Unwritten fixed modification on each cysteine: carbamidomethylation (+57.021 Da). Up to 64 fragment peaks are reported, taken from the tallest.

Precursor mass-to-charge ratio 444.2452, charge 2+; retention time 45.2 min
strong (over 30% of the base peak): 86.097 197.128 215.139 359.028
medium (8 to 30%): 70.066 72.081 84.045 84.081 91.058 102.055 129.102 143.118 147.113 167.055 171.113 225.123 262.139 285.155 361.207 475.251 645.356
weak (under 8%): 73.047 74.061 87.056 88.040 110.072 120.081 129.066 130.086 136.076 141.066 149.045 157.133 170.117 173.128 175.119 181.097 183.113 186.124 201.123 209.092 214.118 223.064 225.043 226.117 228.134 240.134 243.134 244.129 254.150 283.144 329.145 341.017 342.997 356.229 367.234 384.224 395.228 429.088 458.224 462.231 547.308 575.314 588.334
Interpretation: ELGLNVDK (0.99)
Molecular formula: C38H66N10O14
Intensity explained: 61%
Precursor neutral mass: 886.476 Da
Order taken from the database: E1-L2
Peak annotations: V immonium at 72.081, E-H2O immonium at 84.045, K-NH3 immonium at 84.081, L/I immonium at 86.097, N immonium at 87.056, D immonium at 88.040, a1 at 102.055, y1-H2O at 129.102, y1-NH3 at 130.086, int LG-CO at 143.118, y1 at 147.113, int LG at 171.113, int NV-CO at 186.124, int NV at 214.118, a2 at 215.139, b2-H2O at 225.123, int LN at 228.134, b2 at 243.134, y2-H2O at 244.129, y2 at 262.139, int GLN at 285.155, int NVD at 329.145, y3 at 361.207, int GLNV at 384.224, b4-H2O at 395.228, y4-NH3 at 458.224, y4 at 475.251, y5 at 588.334, y6 at 645.356

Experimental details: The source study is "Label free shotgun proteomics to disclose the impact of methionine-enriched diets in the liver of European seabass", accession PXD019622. The specimen is from Dicentrarchus labrax. Experimental condition: material: liver; time: 85 days of feeding. Digestion was done with trypsin. The data come from Q Exactive.